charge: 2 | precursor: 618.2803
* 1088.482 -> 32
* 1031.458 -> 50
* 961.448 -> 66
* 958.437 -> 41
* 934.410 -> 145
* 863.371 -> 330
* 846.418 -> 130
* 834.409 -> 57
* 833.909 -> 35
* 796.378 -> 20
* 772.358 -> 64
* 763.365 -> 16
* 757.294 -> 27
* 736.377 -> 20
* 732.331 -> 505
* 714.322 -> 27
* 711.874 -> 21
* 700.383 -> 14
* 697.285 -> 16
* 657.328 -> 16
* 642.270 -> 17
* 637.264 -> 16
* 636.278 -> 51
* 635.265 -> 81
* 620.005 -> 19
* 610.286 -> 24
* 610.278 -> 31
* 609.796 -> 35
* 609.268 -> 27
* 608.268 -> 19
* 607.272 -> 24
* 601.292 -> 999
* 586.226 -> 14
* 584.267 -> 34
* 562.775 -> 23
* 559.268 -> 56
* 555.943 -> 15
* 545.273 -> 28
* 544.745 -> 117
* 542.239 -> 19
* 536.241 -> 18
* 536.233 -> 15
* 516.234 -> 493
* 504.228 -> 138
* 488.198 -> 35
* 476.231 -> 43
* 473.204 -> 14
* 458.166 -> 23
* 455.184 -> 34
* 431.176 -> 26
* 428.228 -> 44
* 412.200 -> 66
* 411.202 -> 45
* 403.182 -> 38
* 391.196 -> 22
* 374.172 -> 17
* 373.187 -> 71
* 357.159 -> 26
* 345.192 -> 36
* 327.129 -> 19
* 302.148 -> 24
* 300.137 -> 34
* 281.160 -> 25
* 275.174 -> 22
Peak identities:
- 275.17: y2
- 601.29: y6
- 863.37: y8
- 934.41: y9
- 1031.46: y10
- 516.23: y10²⁺
- 1088.48: y11
- 544.75: y11²⁺
- 302.15: b3
- 373.19: b4
- 504.23: b5
- 635.27: b6
- 584.27: y6-NH3
- 536.23: y11-NH3²⁺
- 345.19: a4
- 476.23: a5
- 607.27: a6
- 609.27: p-H2O²⁺
- 300.14: int PAM
- 327.13: int PGGD
- 357.16: int GPAM
- 431.18: int PAMM
- 455.18: int PGGDQ
Plausible peptides:
1. FGPAMMPGGDQK - 99%
Mods: none; Calculated mass: 1234.5475 Da; Precursor error: -1.1 ppm; Explained intensity: 61%; Order not shown by the fragments: P7-D10, Q11-K12

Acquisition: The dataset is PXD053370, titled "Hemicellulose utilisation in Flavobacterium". Species: Flavobacterium sp. F52. Experimental condition: material: whole cells; medium: minimal A medium with glucose. Proteolysis was carried out with trypsin. Spectra from Orbitrap Fusion.